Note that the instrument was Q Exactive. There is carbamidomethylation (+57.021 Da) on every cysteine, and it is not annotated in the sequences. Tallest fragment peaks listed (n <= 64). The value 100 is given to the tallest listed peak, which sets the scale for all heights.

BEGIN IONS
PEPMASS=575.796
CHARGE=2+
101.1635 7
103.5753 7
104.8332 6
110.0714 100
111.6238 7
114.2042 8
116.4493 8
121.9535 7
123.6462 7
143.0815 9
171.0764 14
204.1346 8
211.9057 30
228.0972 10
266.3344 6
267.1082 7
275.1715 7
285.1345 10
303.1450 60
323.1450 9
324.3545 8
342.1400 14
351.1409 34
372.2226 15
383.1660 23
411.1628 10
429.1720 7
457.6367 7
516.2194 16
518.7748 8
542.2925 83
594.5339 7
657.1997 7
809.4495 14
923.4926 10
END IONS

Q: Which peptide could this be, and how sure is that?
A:
1. GGP[Oxidation]GGPGLP[Oxidation]GPAGK (0.95)
2. GGP[Oxidation]GGPGLPGP[Oxidation]AGK (0.05)

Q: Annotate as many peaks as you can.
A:
204.1346 → y(2)
275.1715 → y(3)
372.2226 → y(4)
542.2925 → y(6)
809.4495 → y(9)
923.4926 → y(11)
518.7748 → y(12)++
228.0972 → b(3)
342.1400 → b(5)
267.1082 → b(4)-H2O

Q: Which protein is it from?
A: Collagen alpha-1(III) chain (Col3a1, P08121), residues 596 to 609.

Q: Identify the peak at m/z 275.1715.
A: What appears at m/z 275.1715 is y(3), namely the last 3 residues (AGK), charge 1+.

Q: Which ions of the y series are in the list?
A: y2, y3, y4, y6, y9, y11 and y12.

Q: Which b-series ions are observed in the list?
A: b3 and b5.